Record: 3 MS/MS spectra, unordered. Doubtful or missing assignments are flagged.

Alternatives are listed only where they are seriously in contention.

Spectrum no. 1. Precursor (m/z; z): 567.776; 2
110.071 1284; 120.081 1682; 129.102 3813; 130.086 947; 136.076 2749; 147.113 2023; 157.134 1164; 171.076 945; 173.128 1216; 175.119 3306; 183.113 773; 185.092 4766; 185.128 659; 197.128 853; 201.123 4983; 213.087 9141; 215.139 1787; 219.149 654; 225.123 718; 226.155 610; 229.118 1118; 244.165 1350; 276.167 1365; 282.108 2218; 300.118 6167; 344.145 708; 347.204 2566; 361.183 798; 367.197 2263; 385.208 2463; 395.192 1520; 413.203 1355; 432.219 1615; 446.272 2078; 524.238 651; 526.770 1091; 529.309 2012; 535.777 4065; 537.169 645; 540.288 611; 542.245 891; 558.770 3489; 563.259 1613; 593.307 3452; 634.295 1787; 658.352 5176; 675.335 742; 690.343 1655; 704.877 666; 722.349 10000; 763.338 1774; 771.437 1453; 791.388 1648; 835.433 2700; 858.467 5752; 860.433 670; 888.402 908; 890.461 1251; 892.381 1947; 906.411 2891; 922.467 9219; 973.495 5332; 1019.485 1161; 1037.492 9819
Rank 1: PDSIEM[Oxidation]VATR - 99%
Fragment annotation: 722.349 [y6]; 1037.492 [y9]; 922.467 [y8]; 213.087 [b2]; 300.118 [b3]; 858.467 [y8-CH4SO]; 973.495 [y9-CH4SO]; 658.352 [y6-CH4SO]; 201.123 [SI internal]; 185.092 [a2]; 535.777 [precursor-CH4SO²⁺]; 558.770 [precursor-H2O²⁺]; 593.307 [y5]; 175.119 [y1]; 835.433 [y7]; 347.204 [y3]; 385.208 [a4]; 282.108 [b3-H2O]; 446.272 [y4]; 529.309 [y5-CH4SO]; 395.192 [b4-H2O]; 771.437 [y7-CH4SO]; 276.167 [y2]; 413.203 [b4]; 173.128 [SI-CO internal]; 1019.485 [y9-H2O]; 542.245 [b5]; 183.113 [SI-H2O internal]; 524.238 [b5-H2O]

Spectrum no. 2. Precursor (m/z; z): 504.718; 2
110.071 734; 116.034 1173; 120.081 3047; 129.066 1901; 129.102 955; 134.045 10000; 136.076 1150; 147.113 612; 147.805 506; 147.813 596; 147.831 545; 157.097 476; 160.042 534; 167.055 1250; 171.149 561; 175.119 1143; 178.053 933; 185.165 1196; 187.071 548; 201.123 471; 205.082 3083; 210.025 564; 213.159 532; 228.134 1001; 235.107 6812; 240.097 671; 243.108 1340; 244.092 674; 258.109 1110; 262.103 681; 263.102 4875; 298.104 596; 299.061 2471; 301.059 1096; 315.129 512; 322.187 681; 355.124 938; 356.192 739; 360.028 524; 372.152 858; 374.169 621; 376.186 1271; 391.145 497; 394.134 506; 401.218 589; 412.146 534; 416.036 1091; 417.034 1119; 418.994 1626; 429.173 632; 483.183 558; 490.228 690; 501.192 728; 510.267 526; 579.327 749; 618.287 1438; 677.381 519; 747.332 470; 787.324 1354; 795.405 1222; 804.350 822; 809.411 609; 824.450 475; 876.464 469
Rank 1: DFLNQEGAD - 99%
Fragment annotation: 134.045 [y1]; 235.107 [a2]; 263.102 [b2]; 205.082 [y2]; 120.081 [F immonium]; 129.066 [GA internal]; 618.287 [b5]; 787.324 [b7-NH3]; 243.108 [NQ internal]; 376.186 [b3]; 116.034 [y1-H2O]; 258.109 [QE internal]; 228.134 [LN internal]; 372.152 [NQE internal]; 804.350 [b7]; 356.192 [LNQ internal]; 501.192 [y5-H2O]; 490.228 [b4]; 262.103 [y3]; 244.092 [y3-H2O]; 240.097 [QE-H2O internal]; 429.173 [NQEG internal]; 187.071 [y2-H2O]; 315.129 [QEG internal]; 391.145 [y4]; 747.332 [b6]

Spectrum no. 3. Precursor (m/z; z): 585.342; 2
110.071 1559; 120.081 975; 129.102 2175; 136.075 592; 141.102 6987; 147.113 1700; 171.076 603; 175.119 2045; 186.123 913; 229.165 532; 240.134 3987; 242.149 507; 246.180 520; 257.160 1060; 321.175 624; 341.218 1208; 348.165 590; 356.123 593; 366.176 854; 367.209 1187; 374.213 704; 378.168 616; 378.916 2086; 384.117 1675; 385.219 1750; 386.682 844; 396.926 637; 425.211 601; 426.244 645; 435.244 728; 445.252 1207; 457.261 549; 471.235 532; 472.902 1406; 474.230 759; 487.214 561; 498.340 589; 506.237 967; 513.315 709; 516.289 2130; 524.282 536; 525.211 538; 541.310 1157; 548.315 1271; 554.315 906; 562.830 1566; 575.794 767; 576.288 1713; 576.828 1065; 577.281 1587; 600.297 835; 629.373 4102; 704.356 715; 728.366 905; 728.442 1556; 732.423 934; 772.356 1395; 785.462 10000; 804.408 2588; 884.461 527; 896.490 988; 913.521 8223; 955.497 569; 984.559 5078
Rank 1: K[Carbamidomethyl]AQGVLAAQAR - 50%; or [Carbamidomethyl]-KAQGVLAAQAR - 40%
Fragment annotation for the leading candidate: 785.462 [y8]; 913.521 [y9]; 984.559 [y10]; 629.373 [y6]; 240.134 [b2-NH3]; 516.289 [y5]; 175.119 [y1]; 385.219 [b3]; 728.442 [y7]; 341.218 [GVLA internal]; 445.252 [y4]; 367.209 [b3-H2O]; 541.310 [b5]; 576.828 [precursor-NH3²⁺]; 257.160 [b2]; 896.490 [y9-NH3]; 513.315 [a5]; 374.213 [y3]; 425.211 [b4-NH3]; 457.261 [y9²⁺]; 524.282 [b5-NH3]; 229.165 [a2]

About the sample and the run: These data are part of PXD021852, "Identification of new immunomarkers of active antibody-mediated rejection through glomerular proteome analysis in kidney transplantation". The material is from Homo sapiens. Fifty glomerular sections laser-microdissected from FFPE biopsies; formalin cross-link reversal, short SDS-PAGE, in-gel trypsin digestion; nanoLC C18 50 cm, 55 min gradient, Orbitrap Fusion Lumos positive DDA HCD; Mascot search, label-free XIC quantification. The digest was prepared with trypsin. Instrument = Orbitrap Fusion Lumos.